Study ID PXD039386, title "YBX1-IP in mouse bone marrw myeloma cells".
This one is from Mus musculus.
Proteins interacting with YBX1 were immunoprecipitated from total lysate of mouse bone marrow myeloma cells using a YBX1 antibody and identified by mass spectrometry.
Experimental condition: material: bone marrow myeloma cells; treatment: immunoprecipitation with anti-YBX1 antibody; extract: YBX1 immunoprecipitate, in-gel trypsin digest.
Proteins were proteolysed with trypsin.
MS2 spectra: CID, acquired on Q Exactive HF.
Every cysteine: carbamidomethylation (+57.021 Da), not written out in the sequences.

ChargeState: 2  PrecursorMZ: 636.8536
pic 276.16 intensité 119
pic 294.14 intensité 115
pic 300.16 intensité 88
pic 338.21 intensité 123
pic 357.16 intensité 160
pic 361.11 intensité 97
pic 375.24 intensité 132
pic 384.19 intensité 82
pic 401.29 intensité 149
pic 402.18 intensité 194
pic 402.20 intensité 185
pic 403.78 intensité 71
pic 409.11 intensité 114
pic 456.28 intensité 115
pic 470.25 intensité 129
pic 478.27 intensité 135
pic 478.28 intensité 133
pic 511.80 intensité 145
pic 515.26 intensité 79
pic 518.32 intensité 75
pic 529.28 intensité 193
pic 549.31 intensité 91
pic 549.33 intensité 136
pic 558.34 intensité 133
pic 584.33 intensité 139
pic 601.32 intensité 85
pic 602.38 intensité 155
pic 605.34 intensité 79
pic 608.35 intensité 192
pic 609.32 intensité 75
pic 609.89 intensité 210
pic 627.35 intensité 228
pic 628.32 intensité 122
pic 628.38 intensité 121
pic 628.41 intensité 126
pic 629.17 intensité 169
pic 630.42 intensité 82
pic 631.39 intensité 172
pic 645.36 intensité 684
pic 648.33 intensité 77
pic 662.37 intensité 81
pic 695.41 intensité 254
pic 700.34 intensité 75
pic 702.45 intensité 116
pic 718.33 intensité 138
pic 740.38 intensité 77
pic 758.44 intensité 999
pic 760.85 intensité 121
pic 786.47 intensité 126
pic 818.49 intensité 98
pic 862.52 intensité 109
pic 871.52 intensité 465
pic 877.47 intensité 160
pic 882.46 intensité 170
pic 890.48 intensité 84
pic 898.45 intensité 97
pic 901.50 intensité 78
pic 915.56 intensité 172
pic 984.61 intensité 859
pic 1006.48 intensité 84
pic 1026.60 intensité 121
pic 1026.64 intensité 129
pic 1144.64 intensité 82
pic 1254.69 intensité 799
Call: QCLLLEDLIR
Match probability: 99%
Modifications: only the fixed ones; Share of listed intensity explained: 34%; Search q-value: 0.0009; Order not shown by the fragments: E6-D7, L8-R10
What each peak is: {"y3": 401.29, "b3": 402.18, "b4": 515.26, "y5-H2O": 627.35, "y5-NH3": 628.32, "y5": 645.36, "y6": 758.44, "y7": 871.52, "y8": 984.61, "y9": 1144.64}